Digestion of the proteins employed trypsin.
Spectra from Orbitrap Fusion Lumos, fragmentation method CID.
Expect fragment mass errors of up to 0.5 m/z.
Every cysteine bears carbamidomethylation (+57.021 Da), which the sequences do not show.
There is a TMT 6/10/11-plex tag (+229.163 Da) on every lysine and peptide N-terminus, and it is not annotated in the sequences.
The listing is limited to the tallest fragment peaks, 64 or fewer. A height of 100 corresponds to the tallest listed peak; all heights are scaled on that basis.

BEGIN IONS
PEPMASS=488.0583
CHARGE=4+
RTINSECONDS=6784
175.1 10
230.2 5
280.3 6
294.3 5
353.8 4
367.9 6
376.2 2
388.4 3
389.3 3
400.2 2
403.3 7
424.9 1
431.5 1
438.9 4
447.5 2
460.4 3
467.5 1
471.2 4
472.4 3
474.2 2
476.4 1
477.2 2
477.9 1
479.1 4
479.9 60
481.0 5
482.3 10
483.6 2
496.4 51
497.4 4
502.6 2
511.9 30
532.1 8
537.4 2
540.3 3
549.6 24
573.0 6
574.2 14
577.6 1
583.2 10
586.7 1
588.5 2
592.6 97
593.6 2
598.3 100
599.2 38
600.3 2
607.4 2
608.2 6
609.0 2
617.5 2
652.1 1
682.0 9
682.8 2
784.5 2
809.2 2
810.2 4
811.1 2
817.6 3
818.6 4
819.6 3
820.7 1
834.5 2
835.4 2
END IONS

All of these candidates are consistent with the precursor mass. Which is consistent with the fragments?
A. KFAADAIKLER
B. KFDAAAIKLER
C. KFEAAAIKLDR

Option A.

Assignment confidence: confident
Annotated peaks:
y1: 175.1
b1++: 294.3
b2++: 367.9
b3++: 403.3
b4++: 438.9
y6++: 479.9
b5++: 496.4
b8+++: 511.9
b6++: 532.1
b9+++: 549.6
y8++: 573.0
b10+++: 592.6
y10++: 682.0